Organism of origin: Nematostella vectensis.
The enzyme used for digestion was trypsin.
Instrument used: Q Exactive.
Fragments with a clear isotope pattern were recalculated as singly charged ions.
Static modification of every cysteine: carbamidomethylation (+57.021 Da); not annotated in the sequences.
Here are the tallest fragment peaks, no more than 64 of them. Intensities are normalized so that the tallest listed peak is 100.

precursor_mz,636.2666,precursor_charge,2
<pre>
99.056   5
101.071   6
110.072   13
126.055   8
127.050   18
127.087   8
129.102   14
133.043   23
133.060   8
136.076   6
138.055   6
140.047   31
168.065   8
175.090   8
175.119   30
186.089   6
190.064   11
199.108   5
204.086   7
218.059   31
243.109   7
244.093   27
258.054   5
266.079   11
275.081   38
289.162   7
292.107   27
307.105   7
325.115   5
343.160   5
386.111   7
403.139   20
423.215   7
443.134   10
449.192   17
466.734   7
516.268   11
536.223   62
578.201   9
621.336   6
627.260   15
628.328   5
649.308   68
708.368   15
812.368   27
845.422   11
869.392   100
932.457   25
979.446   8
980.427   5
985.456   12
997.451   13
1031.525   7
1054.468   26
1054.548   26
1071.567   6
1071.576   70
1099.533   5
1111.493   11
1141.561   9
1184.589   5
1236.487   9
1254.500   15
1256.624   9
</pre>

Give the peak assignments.
175.119: y1 +R
289.162: y2 +N
449.192: y3 +C
536.223: y4 +S
649.308: y5 +L
812.368: y6 +Y
869.392: y7 +G
997.451: y8 +Q
1054.468: y9 +G
1111.493: y10 +G
218.059: b2 +CG
275.081: b3 +G
403.139: b4 +Q
979.446: y8-H2O
980.427: y8-NH3
386.111: b4-NH3
443.134: b5-NH3
133.043: a1
190.064: a2
627.260: precursor-H2O++
186.089: GQ internal
243.109: GGQ internal
101.071: immonium Q
136.076: immonium Y

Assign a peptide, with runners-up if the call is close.
CGGQGYLSCNR - 99%

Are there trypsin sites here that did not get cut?
It has none.

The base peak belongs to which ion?
The annotation at m/z 869.392 is y7, which stands for the last 7 residues (GYLSCNR), charge 1+.

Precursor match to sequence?
Theory gives m/z 636.2664; the error is then +0.3 ppm.